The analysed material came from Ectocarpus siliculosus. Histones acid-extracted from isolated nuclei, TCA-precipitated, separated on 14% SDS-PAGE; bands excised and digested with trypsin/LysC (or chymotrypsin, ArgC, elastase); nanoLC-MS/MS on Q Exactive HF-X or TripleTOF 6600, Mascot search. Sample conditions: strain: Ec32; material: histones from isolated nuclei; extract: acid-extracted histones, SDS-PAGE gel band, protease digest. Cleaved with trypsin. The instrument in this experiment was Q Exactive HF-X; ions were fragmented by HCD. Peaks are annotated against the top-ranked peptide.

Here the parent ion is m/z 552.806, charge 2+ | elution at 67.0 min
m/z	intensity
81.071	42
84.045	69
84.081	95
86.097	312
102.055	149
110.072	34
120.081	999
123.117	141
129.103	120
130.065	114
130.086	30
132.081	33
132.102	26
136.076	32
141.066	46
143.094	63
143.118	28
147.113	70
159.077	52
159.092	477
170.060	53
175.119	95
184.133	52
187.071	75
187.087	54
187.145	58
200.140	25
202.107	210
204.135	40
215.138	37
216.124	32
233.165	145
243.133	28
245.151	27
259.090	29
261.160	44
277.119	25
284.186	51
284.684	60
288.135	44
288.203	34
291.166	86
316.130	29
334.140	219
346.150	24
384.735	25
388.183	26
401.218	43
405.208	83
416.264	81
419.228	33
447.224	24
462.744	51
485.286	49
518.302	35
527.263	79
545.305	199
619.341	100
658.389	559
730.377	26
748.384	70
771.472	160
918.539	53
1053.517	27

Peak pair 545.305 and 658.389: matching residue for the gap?
The distance between the peaks is 113.084, which fits the residue mass of leucine or isoleucine (L/I), 113.084.

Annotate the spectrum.
175.119 -> y1 +R, 288.203 -> y2 +I, 416.264 -> y3 +Q, 545.305 -> y4 +E, 658.389 -> y5 +L, 771.472 -> y6 +I, 918.539 -> y7 +F, 187.071 -> b2 +AD, 334.140 -> b3 +F, 447.224 -> b4 +I, 316.130 -> b3-H2O, 159.077 -> a2, 419.228 -> a4, 215.138 -> internal LE-CO, 233.165 -> internal FI-CO, 243.133 -> internal LE, 261.160 -> internal FI, 84.045 -> imm. E-H2O, 86.097 -> imm. L/I, 102.055 -> imm. E, 120.081 -> imm. F

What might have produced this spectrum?
1. ADFILEQIR (99%)

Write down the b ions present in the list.
b2, b3 and b4.